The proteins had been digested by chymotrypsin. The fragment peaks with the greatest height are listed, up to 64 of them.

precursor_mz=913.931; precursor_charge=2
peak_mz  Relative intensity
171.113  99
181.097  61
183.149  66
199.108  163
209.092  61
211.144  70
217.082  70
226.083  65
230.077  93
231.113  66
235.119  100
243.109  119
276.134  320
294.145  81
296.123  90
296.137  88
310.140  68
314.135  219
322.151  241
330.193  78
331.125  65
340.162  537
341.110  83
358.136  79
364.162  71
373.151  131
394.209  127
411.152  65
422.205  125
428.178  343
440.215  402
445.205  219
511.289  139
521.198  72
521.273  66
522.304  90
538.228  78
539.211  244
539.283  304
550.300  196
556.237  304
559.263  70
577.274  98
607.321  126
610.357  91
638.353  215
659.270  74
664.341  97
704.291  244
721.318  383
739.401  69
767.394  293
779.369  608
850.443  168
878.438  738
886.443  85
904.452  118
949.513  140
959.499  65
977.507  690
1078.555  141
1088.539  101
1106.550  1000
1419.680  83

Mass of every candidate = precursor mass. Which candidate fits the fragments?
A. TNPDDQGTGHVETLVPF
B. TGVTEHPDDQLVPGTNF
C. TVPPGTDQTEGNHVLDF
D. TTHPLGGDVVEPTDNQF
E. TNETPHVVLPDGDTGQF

D, that is, TTHPLGGDVVEPTDNQF. b and y ions with a match: 2 for A, 0 for B, 0 for C, 11 for D and 3 for E.

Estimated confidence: 0.99
Assignments: int(LG) 171.113 | int(PT-H2O) 181.097 | int(PL-CO) 183.149 | int(PT) 199.108 | int(PL) 211.144 | int(TD) 217.082 | int(DN) 230.077 | int(HP) 235.119 | int(NQ) 243.109 | y2-H2O+ 276.134 | y2+ 294.145 | int(PTD-H2O) 296.123 | int(PTD) 314.135 | b3-H2O+ 322.151 | int(TDN) 331.125 | b3+ 340.162 | int(DNQ) 358.136 | int(PTDN) 428.178 | int(PLGGD) 440.215 | a5+ 522.304 | int(PLGGDV) 539.283 | b5+ 550.300 | int(PTDNQ) 556.237 | b6+ 607.321 | b7+ 664.341 | y6-NH3+ 704.291 | y6+ 721.318 | b8+ 779.369 | a9+ 850.443 | b9+ 878.438 | a10+ 949.513 | b10-H2O+ 959.499 | b10+ 977.507 | a11+ 1078.555 | b11-H2O+ 1088.539 | b11+ 1106.550 | b14+ 1419.680